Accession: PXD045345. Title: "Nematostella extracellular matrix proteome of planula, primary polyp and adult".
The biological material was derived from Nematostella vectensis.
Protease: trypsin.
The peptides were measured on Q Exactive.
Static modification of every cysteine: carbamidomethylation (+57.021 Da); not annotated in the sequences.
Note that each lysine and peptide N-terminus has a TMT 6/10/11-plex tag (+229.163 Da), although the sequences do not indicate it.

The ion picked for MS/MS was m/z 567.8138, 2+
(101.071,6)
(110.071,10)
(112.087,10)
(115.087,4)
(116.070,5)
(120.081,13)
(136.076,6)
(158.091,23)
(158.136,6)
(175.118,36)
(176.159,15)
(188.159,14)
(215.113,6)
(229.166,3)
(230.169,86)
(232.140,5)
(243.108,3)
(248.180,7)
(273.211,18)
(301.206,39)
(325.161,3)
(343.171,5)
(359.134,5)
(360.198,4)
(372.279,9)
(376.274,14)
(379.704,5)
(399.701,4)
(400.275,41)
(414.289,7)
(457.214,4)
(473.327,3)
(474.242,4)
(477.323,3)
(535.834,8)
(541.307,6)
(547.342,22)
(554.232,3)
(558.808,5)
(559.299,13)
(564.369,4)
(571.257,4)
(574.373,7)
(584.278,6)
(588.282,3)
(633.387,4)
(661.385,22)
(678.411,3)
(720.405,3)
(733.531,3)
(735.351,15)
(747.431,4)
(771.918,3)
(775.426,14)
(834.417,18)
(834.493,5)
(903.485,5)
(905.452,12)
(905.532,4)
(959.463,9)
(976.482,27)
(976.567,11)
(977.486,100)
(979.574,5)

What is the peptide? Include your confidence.
#1 AVFNNQGR 0.99

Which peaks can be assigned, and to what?
y1 175.12
y2 232.14
y3 360.20
y4 474.24
y5 588.28
y6 735.35
y7 834.42
b1 301.21
b2 400.28
b3 547.34
b4 661.39
b5 775.43
b6 903.49
y1-17 158.09
y2-17 215.11
y3-17 343.17
y4-17 457.21
y5-17 571.26
a1 273.21
a2 372.28
a4 633.39
a5 747.43
p-18^2+ 558.81
p-17^2+ 559.30
internal NQ 243.11
imm Q 101.07
imm R-17 112.09
imm F 120.08
tag ion 230.17

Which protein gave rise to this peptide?
26S proteasome non-ATPase regulatory subunit 5 (NEMVEDRAFT_v1g246485, A7SP09), residues 332 to 339.

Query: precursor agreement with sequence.
The error is -1.2 ppm relative to the theoretical m/z of 567.8145.

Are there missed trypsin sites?
No.

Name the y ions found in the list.
y1, y2, y3, y4, y5, y6 and y7.